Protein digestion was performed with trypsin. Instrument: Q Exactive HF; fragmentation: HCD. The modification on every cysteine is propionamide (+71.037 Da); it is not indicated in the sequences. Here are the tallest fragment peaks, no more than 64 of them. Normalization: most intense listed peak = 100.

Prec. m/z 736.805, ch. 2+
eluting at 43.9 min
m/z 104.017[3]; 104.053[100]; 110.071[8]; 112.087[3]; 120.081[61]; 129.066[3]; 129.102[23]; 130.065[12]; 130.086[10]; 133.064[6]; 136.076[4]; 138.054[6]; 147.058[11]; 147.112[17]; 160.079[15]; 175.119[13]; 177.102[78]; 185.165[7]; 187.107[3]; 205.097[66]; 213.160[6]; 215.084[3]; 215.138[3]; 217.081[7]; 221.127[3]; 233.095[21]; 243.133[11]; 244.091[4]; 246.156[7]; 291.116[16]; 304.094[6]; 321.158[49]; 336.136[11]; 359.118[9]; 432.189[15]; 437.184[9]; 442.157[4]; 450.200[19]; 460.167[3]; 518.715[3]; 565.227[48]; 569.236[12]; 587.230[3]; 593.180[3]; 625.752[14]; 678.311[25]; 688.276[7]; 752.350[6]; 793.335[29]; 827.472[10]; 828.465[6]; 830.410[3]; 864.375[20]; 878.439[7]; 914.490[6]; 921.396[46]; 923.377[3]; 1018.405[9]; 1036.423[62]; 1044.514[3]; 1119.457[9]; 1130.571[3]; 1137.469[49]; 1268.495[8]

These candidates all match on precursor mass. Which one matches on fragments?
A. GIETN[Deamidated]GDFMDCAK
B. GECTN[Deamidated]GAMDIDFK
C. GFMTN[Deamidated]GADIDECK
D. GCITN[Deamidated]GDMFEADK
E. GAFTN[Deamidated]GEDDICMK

C - GFMTN[Deamidated]GADIDECK.

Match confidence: 99%
Fragment matches: [(147.112, "y1 +K"), (321.158, "y2 +C"), (450.200, "y3 +E"), (565.227, "y4 +D"), (678.311, "y5 +I"), (793.335, "y6 +D"), (864.375, "y7 +A"), (921.396, "y8 +G"), (1036.423, "y9 +N[Deamidated]"), (518.715, "y9^2+"), (1137.469, "y10 +T"), (569.236, "y10^2+"), (205.097, "b2 +GF"), (336.136, "b3 +M"), (437.184, "b4 +T"), (129.102, "y1-H2O"), (130.086, "y1-NH3"), (432.189, "y3-H2O"), (1018.405, "y9-H2O"), (1119.457, "y10-H2O"), (625.752, "y11-H2O^2+"), (177.102, "a2"), (129.066, "int GA"), (215.084, "int MT-H2O"), (217.081, "int TN[Deamidated]"), (233.095, "int MT"), (244.091, "int N[Deamidated]GA"), (304.094, "int EC"), (359.118, "int N[Deamidated]GAD"), (104.053, "immonium M"), (120.081, "immonium F")]